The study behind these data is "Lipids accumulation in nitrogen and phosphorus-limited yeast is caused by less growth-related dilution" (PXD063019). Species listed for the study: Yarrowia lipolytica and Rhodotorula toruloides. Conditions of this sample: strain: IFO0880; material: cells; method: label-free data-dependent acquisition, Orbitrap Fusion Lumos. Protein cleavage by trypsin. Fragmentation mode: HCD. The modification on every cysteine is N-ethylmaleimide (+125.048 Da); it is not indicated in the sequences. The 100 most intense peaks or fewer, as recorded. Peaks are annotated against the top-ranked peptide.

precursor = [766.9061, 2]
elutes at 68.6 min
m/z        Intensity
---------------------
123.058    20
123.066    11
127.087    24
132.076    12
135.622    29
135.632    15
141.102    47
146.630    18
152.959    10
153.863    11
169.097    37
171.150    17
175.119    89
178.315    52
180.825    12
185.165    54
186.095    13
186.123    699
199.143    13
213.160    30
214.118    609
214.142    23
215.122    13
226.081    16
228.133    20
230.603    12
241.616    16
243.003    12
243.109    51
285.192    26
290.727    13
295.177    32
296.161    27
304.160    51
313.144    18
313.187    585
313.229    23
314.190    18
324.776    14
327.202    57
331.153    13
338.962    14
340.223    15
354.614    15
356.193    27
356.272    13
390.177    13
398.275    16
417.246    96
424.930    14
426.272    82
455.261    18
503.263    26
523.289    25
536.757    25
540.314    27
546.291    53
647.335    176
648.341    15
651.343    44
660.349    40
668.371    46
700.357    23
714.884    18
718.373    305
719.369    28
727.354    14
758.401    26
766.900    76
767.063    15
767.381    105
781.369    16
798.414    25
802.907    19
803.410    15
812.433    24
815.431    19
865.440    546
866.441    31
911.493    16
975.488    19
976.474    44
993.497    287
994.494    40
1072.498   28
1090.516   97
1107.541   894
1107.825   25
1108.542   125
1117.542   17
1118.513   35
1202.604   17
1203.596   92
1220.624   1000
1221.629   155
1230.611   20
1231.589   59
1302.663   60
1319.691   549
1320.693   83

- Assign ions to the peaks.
  175.12,y1 +R
304.16,y2 +E
417.25,y3 +I
546.29,y4 +E
647.34,y5 +T
718.37,y6 +A
865.44,y7 +F
993.50,y8 +Q
1107.54,y9 +N
1220.62,y10 +L
1319.69,y11 +V
660.35,y11++
214.12,b2 +NV
313.19,b3 +V
426.27,b4 +L
540.31,b5 +N
668.37,b6 +Q
700.36,y6-H2O
975.49,y8-H2O
976.47,y8-NH3
1090.52,y9-NH3
1202.60,y10-H2O
1203.60,y10-NH3
1302.66,y11-NH3
295.18,b3-H2O
296.16,b3-NH3
523.29,b5-NH3
651.34,b6-NH3
798.41,b7-NH3
186.12,a2
285.19,a3
398.28,a4
171.15,int(VV-CO)
185.17,int(VL-CO)
199.14,int(VV)
213.16,int(VL)
228.13,int(LN)
243.11,int(NQ)
327.20,int(VLN)
356.19,int(LNQ)
390.18,int(NQF)
455.26,int(VLNQ)
503.26,int(LNQF)
215.12,b2 isotope
314.19,b3 isotope
648.34,y5 isotope
866.44,y7 isotope
994.49,y8 isotope
1108.54,y9 isotope
1221.63,y10 isotope
1320.69,y11 isotope

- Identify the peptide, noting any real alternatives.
  NVVLNQFATEIER, 0.99

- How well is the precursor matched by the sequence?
  The calculated m/z equals 766.9070; accordingly, the error equals -1.2 ppm.

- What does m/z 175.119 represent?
  mz=175.119; ion=y1; description=the last residue (R), charge 1+